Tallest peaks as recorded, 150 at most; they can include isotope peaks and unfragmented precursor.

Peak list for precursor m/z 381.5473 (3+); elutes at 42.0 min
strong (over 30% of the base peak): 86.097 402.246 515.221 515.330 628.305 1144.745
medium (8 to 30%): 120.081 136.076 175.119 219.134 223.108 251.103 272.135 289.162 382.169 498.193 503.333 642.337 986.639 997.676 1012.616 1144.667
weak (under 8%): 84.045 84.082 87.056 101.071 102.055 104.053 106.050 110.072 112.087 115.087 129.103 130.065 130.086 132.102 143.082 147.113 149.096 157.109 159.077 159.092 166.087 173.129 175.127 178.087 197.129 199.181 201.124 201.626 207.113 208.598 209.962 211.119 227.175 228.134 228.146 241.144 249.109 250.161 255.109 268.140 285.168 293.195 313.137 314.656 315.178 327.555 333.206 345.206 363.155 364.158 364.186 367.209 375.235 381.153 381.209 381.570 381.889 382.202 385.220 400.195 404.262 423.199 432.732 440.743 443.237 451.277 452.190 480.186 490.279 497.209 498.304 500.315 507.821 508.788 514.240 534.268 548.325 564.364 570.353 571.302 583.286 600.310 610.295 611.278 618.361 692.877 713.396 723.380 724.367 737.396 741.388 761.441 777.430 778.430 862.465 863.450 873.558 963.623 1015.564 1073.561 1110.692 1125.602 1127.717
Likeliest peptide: QRDDILINR, very strong
Formula: C47H83N17O16
Theoretical neutral mass: 1141.6204 Da
Explained intensity: 57%
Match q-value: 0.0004
From protein: U3 small nucleolar RNA-associated protein 15 homolog (UTP15, Q8TED0)
Residues: 347-355
Protein's organism: Homo sapiens
Observed mass: 1141.620 Da
Order not shown by the fragments: Q1-R2
Annotation: imm(Q-NH3) at 84.045 | imm(L/I) at 86.097 | imm(N) at 87.056 | a1 at 101.071 | imm(R-NH3) at 112.087 | y1-H2O at 157.109 | y1 at 175.119 | int. IL-CO at 199.181 | y3++ at 201.626 | int. IL at 227.175 | int. IN at 228.134 | b4-H2O++ at 249.109 | b2-NH3 at 268.140 | y2-NH3 at 272.135 | b2 at 285.168 | y2 at 289.162 | b5++ at 314.656 | y3-NH3 at 385.220 | b3 at 400.195 | y3 at 402.246 | b4-H2O at 497.209 | b4-NH3 at 498.193 | y4-NH3 at 498.304 | b4 at 515.221 | y4 at 515.330 | a5 at 600.310 | b5-H2O at 610.295 | b5-NH3 at 611.278 | b5 at 628.305 | a6 at 713.396 | b6-H2O at 723.380 | b6-NH3 at 724.367 | b6 at 741.388
Probable co-eluting peptide: ARIWDVRTK (3+, m/z 382.22): y1 at 147.113 | b2 at 228.146 | y3 at 404.262 | y4 at 503.333 | y5 at 618.361 | b5 at 642.337

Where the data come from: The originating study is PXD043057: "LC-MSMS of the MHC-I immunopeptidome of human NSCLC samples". The sample was obtained from Homo sapiens. Conditions of this sample: material: lung tumor tissue; clinical group: non-small cell lung carcinoma; extract: MHC class I immunoprecipitation (W6/32), eluted peptides. Enzyme: none (no digestion step). Tandem mass spectra were obtained on orbitrap.